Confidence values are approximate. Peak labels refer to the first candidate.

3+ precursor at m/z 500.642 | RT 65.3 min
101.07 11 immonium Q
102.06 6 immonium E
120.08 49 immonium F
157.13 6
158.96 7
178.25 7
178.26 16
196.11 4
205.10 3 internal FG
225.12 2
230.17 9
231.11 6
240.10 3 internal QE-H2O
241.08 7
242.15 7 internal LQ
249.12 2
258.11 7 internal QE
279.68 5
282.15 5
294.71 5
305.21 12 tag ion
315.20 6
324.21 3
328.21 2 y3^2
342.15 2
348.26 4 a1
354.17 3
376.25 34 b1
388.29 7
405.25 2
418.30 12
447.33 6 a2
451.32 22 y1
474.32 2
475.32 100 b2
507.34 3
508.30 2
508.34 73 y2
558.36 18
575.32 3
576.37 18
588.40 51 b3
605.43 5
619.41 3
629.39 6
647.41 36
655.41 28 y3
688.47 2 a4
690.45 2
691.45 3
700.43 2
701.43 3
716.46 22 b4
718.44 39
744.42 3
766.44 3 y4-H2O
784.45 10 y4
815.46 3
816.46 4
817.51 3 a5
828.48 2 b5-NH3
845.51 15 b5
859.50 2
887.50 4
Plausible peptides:
1) [TMTpro]-AVLQEFGK[TMTpro]: 0.99
Modifications: a TMTpro tag on the N-terminus and a TMTpro tag on K8; Theoretical neutral mass: 1498.9005 Da; Bonds covered: 7 of 7; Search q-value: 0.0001; Protein: Dehydrogenase/reductase SDR family member 7 (Dhrs7, Q9CXR1); Location: 124-131; Taxon: Mus musculus; Observed mass: 1498.904 Da

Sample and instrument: This one is from Mus musculus. Conditions of this sample: material: heart. Proteins were subjected to digestion with trypsin. Instrument: Orbitrap Fusion Lumos; fragmentation: HCD.